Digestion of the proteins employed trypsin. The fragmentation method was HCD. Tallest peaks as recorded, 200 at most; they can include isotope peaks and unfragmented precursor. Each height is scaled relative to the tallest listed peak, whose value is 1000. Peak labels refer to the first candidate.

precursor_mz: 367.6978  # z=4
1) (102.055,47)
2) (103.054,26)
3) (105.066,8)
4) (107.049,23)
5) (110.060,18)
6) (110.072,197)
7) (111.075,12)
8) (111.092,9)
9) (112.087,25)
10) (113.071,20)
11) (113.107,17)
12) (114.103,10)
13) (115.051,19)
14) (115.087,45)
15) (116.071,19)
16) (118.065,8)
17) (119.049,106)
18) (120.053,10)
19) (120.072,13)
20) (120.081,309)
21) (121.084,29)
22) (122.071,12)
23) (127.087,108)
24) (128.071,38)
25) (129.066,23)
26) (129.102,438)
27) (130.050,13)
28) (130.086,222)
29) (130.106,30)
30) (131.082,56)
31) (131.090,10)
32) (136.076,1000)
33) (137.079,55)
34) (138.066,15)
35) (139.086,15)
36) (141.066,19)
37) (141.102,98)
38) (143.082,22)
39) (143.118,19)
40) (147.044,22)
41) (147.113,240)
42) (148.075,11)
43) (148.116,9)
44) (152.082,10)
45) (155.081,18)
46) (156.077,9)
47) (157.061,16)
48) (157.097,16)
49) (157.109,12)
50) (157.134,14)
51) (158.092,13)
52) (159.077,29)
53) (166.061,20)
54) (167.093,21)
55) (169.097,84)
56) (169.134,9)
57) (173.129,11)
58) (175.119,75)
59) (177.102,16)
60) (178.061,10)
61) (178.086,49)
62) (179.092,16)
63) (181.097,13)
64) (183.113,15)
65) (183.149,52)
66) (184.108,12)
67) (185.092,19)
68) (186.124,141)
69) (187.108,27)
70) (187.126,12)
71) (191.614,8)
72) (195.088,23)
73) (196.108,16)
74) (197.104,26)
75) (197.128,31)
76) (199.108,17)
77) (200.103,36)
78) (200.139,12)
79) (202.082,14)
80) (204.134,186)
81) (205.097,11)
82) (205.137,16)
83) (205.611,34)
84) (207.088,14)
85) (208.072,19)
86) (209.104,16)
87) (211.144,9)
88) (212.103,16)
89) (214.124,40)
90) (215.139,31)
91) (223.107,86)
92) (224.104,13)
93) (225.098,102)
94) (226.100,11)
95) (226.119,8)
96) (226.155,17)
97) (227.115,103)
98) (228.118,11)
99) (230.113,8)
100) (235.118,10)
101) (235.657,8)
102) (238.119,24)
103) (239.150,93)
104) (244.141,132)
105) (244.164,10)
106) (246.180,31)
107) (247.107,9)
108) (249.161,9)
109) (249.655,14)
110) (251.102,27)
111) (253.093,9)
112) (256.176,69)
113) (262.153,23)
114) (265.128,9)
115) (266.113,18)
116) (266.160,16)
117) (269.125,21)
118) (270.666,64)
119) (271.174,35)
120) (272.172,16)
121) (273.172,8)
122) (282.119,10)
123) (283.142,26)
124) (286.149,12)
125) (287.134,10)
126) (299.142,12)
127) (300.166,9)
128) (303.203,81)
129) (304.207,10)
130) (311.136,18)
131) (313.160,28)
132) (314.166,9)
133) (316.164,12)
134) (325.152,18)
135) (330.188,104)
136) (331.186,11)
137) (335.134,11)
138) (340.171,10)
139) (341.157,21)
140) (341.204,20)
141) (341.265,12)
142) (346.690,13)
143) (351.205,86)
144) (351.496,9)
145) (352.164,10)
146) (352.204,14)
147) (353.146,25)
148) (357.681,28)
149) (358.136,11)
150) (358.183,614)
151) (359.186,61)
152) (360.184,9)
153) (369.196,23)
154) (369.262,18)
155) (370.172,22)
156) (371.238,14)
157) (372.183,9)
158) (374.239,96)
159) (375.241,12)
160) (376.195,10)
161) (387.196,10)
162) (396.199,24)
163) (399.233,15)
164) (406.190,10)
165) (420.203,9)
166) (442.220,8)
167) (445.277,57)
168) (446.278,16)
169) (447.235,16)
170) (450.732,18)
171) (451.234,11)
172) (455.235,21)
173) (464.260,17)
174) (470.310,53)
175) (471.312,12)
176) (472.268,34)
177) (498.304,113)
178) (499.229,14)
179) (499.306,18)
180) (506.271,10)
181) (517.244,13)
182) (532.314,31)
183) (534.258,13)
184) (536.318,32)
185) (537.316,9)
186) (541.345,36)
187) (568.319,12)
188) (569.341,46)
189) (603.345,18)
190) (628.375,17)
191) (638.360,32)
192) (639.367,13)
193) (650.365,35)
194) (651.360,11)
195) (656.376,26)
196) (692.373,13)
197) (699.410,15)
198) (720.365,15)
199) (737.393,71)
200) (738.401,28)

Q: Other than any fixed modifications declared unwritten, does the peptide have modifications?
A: Reportable modification: yes; carbamidomethylation on K9.

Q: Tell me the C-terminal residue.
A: The residue is lysine (K).

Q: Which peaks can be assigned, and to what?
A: 147.113 y1 +K; 204.134 y2 +G; 351.205 y3 +F; 536.318 y4 +K[+57.0215]; 650.365 y5 +N; 737.393 y6 +S; 450.732 y7 2+ +Y; 244.141 b2 +SR; 358.183 b3 +N; 455.235 b4 +P; 568.319 b5 +I; 129.102 y1-H2O; 130.086 y1-NH3; 186.124 y2-H2O; 187.108 y2-NH3; 720.365 y6-NH3; 442.220 y7-NH3 2+; 227.115 b2-NH3; 340.171 b3-H2O; 341.157 b3-NH3; 357.681 b6-NH3 2+; 330.188 a3; 177.102 internal FG-CO; 183.149 internal PI-CO; 184.108 internal NP-CO; 202.082 internal SN; 205.097 internal FG; 211.144 internal PI; 212.103 internal NP; 223.107 internal YS-CO; 251.102 internal YS; 272.172 internal NK[+57.0215]-CO; 300.166 internal NK[+57.0215]; 387.196 internal SNK[+57.0215]; 447.235 internal NK[+57.0215]F; 112.087 immonium R-NH3; 120.081 immonium F; 136.076 immonium Y; 121.084 immonium F 13C; 130.106 y1-H2O 13C; 131.090 y1-NH3 13C; 137.079 immonium Y 13C; 148.116 y1 13C; 187.126 y2-H2O 13C; 205.137 y2 13C; 228.118 b2-NH3 13C; 359.186 b3 13C; 451.234 y7 2+ 13C; 537.316 y4 13C; 738.401 y6 13C

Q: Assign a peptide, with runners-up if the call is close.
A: SRNPIYSNK[+57.0215]FGK (prob. 0.90)

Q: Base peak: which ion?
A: Ion immonium Y is the peak at m/z 136.076: the immonium ion of tyrosine.